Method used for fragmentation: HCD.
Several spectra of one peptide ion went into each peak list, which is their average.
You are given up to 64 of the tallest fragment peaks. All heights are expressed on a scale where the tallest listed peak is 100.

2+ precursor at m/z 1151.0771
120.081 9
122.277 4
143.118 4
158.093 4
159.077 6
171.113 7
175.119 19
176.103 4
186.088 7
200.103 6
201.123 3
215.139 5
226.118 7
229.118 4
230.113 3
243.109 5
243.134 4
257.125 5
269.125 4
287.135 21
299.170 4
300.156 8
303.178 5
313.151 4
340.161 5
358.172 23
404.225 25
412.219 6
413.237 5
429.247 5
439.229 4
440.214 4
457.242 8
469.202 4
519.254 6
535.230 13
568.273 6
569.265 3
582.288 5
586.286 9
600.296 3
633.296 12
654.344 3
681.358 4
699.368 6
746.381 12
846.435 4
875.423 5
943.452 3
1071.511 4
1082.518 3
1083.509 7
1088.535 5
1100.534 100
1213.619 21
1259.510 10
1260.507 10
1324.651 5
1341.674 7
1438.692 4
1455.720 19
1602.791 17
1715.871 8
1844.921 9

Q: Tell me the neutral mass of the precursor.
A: (m/z − 1.00728) × 2 = 2300.140 Da.

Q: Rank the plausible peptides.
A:
1) TGQAVELFNQLPQELNDTQR: 0.99

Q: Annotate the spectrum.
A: 120.081 (immonium F), 143.118 (internal-AV-CO), 158.093 (y1-NH3), 159.077 (b2), 171.113 (internal-AV), 175.119 (y1), 186.088 (internal-GQ), 200.103 (internal-QA), 201.123 (internal-VE-CO), 215.139 (internal-EL-CO), 226.118 (internal-PQ), 229.118 (internal-VE), 230.113 (internal-TQ), 243.109 (internal-NQ), 243.134 (internal-EL), 257.125 (internal-GQA), 269.125 (b3-H2O), 287.135 (b3), 299.170 (internal-QAV), 300.156 (internal-AVE), 303.178 (y2), 340.161 (b4-H2O), 358.172 (b4), 404.225 (y3), 413.237 (internal-AVEL), 429.247 (a5), 439.229 (b5-H2O), 440.214 (b5-NH3), 457.242 (b5), 519.254 (y4), 568.273 (b6-H2O), 582.288 (internal-PQELN), 586.286 (b6), 633.296 (y5), 681.358 (b7-H2O), 699.368 (b7), 746.381 (y6), 846.435 (b8), 875.423 (y7), 943.452 (b9-NH3), 1071.511 (b10-NH3), 1082.518 (y9-H2O), 1083.509 (y9-NH3), 1088.535 (b10), 1100.534 (y9), 1213.619 (y10), 1324.651 (y11-NH3), 1341.674 (y11), 1438.692 (y12-NH3), 1455.720 (y12), 1602.791 (y13), 1715.871 (y14), 1844.921 (y15)

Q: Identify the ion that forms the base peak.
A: m/z 1100.534 represents y9, namely the last 9 residues (PQELNDTQR), charge 1+.

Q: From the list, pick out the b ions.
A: b2, b3, b4, b5, b6, b7, b8 and b10.

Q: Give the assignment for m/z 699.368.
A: You are looking at b7 at m/z 699.368, which corresponds to the first 7 residues (TGQAVEL), charge 1+.

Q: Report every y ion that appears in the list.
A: y1, y2, y3, y4, y5, y6, y7, y9, y10, y11, y12, y13, y14 and y15.